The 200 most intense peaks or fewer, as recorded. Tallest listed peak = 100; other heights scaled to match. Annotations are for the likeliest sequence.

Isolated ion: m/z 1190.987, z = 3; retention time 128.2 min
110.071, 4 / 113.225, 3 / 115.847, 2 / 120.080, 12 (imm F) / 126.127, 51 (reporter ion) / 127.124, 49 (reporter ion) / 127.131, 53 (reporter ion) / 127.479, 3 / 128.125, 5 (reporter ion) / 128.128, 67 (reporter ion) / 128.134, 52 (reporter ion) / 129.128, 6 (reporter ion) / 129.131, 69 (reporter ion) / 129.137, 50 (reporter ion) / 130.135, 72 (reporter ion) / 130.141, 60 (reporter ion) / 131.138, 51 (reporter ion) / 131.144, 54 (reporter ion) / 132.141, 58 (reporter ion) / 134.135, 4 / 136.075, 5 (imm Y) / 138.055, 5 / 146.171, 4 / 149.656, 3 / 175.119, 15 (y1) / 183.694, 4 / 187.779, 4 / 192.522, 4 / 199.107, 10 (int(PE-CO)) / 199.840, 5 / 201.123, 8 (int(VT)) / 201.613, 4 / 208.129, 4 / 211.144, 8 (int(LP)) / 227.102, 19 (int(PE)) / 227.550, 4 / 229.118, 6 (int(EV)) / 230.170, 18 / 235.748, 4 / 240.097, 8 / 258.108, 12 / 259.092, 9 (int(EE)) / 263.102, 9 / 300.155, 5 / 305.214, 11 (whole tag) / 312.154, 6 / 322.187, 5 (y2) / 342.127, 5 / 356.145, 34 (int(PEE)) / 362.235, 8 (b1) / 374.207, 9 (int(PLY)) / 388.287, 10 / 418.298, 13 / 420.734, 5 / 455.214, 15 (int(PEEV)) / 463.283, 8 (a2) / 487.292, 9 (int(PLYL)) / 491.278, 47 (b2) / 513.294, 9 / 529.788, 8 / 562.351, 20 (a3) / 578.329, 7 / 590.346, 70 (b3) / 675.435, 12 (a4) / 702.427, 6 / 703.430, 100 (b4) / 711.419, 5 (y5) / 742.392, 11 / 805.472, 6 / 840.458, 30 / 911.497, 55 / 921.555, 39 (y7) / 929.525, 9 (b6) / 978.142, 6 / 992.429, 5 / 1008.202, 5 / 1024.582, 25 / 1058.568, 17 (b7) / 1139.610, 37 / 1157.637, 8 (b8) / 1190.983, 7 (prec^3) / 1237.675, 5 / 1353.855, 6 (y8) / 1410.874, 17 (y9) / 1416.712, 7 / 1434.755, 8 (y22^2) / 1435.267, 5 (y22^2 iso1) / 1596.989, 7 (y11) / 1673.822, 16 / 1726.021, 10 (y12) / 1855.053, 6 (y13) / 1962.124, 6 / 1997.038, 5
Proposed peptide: (tmtpro)-GEVLPEEVTEESLEESVGK(tmtpro)PLYLIFR [high]
Chemical formula: C150[13C]14H262N32[15N]4O51; Matched intensity: 76%; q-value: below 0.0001; Observed mass: 3569.939 Da; Order not fixed by the main ion series: P5-E6, T9-L13, S16-V17, P20-L21, Y22-I24

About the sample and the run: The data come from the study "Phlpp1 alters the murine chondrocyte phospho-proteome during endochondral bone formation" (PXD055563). Sample from Mus musculus. The sample: material: chondrocytes; extract: total protein (unenriched); fraction: 05. Protein digestion was performed with trypsin. Instrument = Orbitrap Fusion Lumos.